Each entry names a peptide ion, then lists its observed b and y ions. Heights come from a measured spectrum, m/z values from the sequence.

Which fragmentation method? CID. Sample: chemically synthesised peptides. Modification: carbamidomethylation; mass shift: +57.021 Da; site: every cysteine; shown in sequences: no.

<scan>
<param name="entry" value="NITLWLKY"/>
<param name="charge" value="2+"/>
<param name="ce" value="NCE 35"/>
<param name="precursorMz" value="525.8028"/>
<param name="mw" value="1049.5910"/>
<masses>182.081 228.134 310.176 329.182 361.715 412.239 423.260 435.266 442.266 468.781 609.340 628.345 722.424 741.429 823.471 869.524 936.555</masses>
<heights>190 240 110 30 10 30 60 170 30 60 120 50 110 200 1000 320 10</heights>
<label>"y1" "b2" "y2" "b3" "y5++" "y6++" "y3" "b7++" "b4" "y7++" "y4" "b5" "y5" "b6" "y6" "b7" "y7"</label>
</scan>

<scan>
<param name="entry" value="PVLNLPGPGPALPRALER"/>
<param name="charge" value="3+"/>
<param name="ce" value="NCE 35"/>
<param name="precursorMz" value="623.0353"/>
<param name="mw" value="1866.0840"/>
<masses>197.128 310.213 424.255 537.340 588.846 617.357 665.883 722.425 779.447 835.989 846.993 885.523</masses>
<heights>10 20 40 120 30 30 1000 70 150 270 30 20</heights>
<label>"b2" "b3" "b4" "b5" "y11++" "y12++" "y13++" "y14++" "y15++" "y16++" "b17++" "y17++"</label>
</scan>

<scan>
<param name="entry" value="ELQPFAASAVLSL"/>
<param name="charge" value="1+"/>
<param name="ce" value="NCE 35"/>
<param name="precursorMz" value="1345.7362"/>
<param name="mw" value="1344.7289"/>
<masses>615.314 660.393 686.351 731.430 757.388 844.420 915.457 975.551 1014.525 1103.609 1127.609 1214.642 1216.694</masses>
<heights>10 30 40 30 190 90 230 270 850 130 1000 840 40</heights>
<label>"b5" "y7" "b6" "y8" "b7" "b8" "b9" "y10" "b10" "y11" "b11" "b12" "y12"</label>
</scan>

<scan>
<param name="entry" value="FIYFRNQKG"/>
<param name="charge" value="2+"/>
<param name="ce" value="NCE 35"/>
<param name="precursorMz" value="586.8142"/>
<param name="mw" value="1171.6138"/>
<masses>204.134 261.160 332.193 375.206 424.223 446.236 456.738 485.251 513.280 549.298 571.292 602.337 727.393 749.405 841.436 912.469 969.494 1025.553</masses>
<heights>40 230 20 20 120 50 1000 40 130 100 40 140 90 370 60 980 260 10</heights>
<label>"y2" "b2" "y3" "y6++" "b3" "y4" "y7++" "b7++" "y8++" "b8++" "b4" "y5" "b5" "y6" "b6" "y7" "b7" "y8"</label>
</scan>

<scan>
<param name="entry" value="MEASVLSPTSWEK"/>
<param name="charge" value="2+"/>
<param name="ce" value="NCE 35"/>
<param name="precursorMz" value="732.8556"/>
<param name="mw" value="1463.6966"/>
<masses>261.090 276.155 332.127 374.187 419.159 462.235 474.245 518.228 549.267 567.295 602.814 631.312 650.314 718.344 747.367 834.399 916.444 947.483 1003.477 1046.552 1133.584 1189.556 1204.621 1318.598</masses>
<heights>80 10 110 10 50 50 10 150 30 30 70 230 10 110 360 1000 10 940 50 150 120 20 160 50</heights>
<label>"b2" "y2" "b3" "y6++" "b4" "y3" "y8++" "b5" "y4" "y10++" "y11++" "b6" "y5" "b7" "y6" "y7" "b9" "y8" "b10" "y9" "y10" "b11" "y11" "b12"</label>
</scan>

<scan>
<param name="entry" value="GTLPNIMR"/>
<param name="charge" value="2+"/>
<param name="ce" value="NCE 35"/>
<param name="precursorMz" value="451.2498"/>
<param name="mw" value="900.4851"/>
<masses>159.076 175.119 272.160 306.159 315.673 372.215 419.243 422.739 533.286 596.340 630.339 727.381 743.423</masses>
<heights>20 20 60 60 260 410 30 70 20 40 1000 30 80</heights>
<label>"b2" "y1" "b3" "y2" "y5++" "y6++" "y3" "y7++" "y4" "b6" "y5" "b7" "y6"</label>
</scan>

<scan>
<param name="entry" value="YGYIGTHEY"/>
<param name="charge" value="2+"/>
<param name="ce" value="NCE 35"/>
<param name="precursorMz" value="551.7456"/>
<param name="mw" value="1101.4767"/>
<masses>182.081 221.092 311.124 384.155 441.703 448.183 461.209 470.214 497.239 606.252 655.309 719.336 792.367 882.399 921.410 939.421</masses>
<heights>50 100 10 510 100 90 120 80 220 1000 10 500 60 210 70 110</heights>
<label>"y1" "b2" "y2" "b3" "y7++" "y3" "b8++" "y8++" "b4" "y5" "b6" "y6" "b7" "y7" "b8" "y8"</label>
</scan>

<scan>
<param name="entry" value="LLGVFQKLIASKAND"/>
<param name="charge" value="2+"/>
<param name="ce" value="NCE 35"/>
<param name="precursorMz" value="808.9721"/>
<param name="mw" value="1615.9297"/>
<masses>227.175 248.088 284.197 319.125 383.265 416.232 447.220 480.280 530.334 534.252 542.350 544.309 585.866 605.289 617.843 649.913 658.392 667.377 685.432 695.888 718.373 742.453 752.430 786.487 831.457 899.571 959.552 1012.655 1083.693 1087.611 1170.724 1234.679 1298.819 1333.747 1369.857 1390.769</masses>
<heights>17 17 150 33 233 33 233 50 83 483 33 33 17 717 183 100 183 183 683 950 400 1000 350 533 283 483 317 867 600 117 367 400 133 33 50 100</heights>
<label>"b2" "y2" "b3" "y3" "b4" "y8++" "y4" "y9++" "b5" "y5" "b10++" "y10++" "b11++" "y6" "y11++" "b12++" "b6" "y12++" "b13++" "y13++" "y7" "b14++" "y14++" "b7" "y8" "b8" "y9" "b9" "b10" "y10" "b11" "y11" "b12" "y12" "b13" "y13"</label>
</scan>

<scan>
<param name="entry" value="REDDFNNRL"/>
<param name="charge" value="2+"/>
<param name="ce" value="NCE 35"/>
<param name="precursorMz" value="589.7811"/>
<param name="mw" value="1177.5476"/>
<masses>286.151 401.178 402.246 516.289 524.234 663.357 777.316 778.384 891.359 893.411 1022.454</masses>
<heights>68 407 85 983 508 1000 85 373 68 85 51</heights>
<label>"b2" "b3" "y3" "y4" "b8++" "y5" "b6" "y6" "b7" "y7" "y8"</label>
</scan>

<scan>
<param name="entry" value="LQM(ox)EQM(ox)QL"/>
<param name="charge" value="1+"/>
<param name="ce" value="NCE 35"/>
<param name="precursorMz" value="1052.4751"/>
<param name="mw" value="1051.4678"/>
<masses>389.185 407.196 518.228 535.254 646.286 664.297 793.322 811.332 921.380 939.391</masses>
<heights>40 90 140 160 360 60 660 560 1000 80</heights>
<label>"b3" "y3" "b4" "y4" "b5" "y5" "b6" "y6" "b7" "y7"</label>
</scan>